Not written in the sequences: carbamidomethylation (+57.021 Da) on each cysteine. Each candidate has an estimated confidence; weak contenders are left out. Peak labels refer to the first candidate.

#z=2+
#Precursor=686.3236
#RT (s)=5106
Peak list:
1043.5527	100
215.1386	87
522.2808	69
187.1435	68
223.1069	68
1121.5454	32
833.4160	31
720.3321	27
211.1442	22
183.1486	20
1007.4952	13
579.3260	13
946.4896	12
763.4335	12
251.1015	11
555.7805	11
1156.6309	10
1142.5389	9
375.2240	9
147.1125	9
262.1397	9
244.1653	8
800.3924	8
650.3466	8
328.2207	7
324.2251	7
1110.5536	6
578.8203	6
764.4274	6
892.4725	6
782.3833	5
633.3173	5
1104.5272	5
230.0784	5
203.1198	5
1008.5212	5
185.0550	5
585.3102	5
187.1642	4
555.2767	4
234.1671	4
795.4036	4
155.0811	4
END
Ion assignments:
  147.1125 y1
  223.1069 a2
  251.1015 b2
  262.1397 y2
  375.2240 y3
  633.3173 y5-NH3
  650.3466 y5
  763.4335 y6
  892.4725 y7
  1007.4952 y8
  1104.5272 y9-NH3
  1121.5454 y9
Candidates, best first: {"SYNDELQFLDK": "confident"}
Formula: C61H90N14O22
Error: -2.0 ppm
Explained intensity: 24%
Cleavages seen: 8 of 10
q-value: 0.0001
Precursor neutral mass: 1370.633 Da
Stretches of unproven order: S1-Y2, Q7-F8
Likely co-fragmented peptide: TIIPLISQCTPK, 2+, precursor 685.89. Ions: b2 215.1386, y2 244.1653, b3 328.2207, y6 720.3321, y7 833.4160, y9 1043.5527, y10 1156.6309

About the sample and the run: The sample was taken from Cricetulus griseus. Recorded for this sample: strain: CHO-K1 (monoclonal antibody producing); material: cells; medium: SFM-II; treatment: temperature shift to 31 °C. Digested with trypsin. Instrument: Orbitrap Eclipse; fragmentation: HCD.